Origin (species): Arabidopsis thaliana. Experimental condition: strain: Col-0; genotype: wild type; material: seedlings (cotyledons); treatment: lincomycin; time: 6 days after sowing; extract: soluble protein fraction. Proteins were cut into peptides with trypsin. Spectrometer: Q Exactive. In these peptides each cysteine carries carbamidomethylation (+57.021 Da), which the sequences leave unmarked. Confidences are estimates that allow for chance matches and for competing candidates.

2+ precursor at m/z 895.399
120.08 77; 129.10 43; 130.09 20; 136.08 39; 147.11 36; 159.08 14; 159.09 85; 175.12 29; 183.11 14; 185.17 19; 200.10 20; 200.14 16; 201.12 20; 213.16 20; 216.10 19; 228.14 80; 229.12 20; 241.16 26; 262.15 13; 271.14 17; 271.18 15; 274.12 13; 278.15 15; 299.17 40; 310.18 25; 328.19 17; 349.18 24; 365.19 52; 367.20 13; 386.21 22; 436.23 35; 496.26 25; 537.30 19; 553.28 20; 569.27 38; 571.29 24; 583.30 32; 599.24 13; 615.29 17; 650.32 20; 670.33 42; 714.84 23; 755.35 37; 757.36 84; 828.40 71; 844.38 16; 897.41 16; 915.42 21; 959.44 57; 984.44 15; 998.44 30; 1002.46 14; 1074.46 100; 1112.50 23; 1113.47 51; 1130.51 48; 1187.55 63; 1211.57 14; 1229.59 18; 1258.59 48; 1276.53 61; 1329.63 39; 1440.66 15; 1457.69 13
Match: (fo)-LVSWYDNEWGYSSR
Confidence in the match: about even
Alternatives: LVS(fo)WYDNEWGYSSR [about even]
Assignments, assuming the first:
120.08 77 [unknown]; 129.10 43 [unknown]; 130.09 20 [unknown]; 136.08 39 [imm Y]; 147.11 36 [unknown]; 159.08 14 [unknown]; 159.09 85 [imm W]; 175.12 29 [y1]; 183.11 14 [unknown]; 185.17 19 [unknown]; 200.10 20 [unknown]; 200.14 16 [unknown]; 201.12 20 [unknown]; 213.16 20 [a2]; 216.10 19 [unknown]; 228.14 80 [unknown]; 229.12 20 [unknown]; 241.16 26 [b2]; 262.15 13 [y2]; 271.14 17 [unknown]; 271.18 15 [unknown]; 274.12 13 [unknown]; 278.15 15 [unknown]; 299.17 40 [unknown]; 310.18 25 [b3-18]; 328.19 17 [b3]; 349.18 24 [y3]; 365.19 52 [unknown]; 367.20 13 [unknown]; 386.21 22 [unknown]; 436.23 35 [unknown]; 496.26 25 [b4-18]; 537.30 19 [unknown]; 553.28 20 [unknown]; 569.27 38 [y5]; 571.29 24 [unknown]; 583.30 32 [unknown]; 599.24 13 [unknown]; 615.29 17 [unknown]; 650.32 20 [unknown]; 670.33 42 [unknown]; 714.84 23 [unknown]; 755.35 37 [y6]; 757.36 84 [unknown]; 828.40 71 [unknown]; 844.38 16 [unknown]; 897.41 16 [unknown]; 915.42 21 [unknown]; 959.44 57 [unknown]; 984.44 15 [unknown]; 998.44 30 [y8]; 1002.46 14 [unknown]; 1074.46 100 [unknown]; 1112.50 23 [unknown]; 1113.47 51 [y9]; 1130.51 48 [unknown]; 1187.55 63 [unknown]; 1211.57 14 [unknown]; 1229.59 18 [unknown]; 1258.59 48 [unknown]; 1276.53 61 [y10]; 1329.63 39 [unknown]; 1440.66 15 [unknown]; 1457.69 13 [unknown]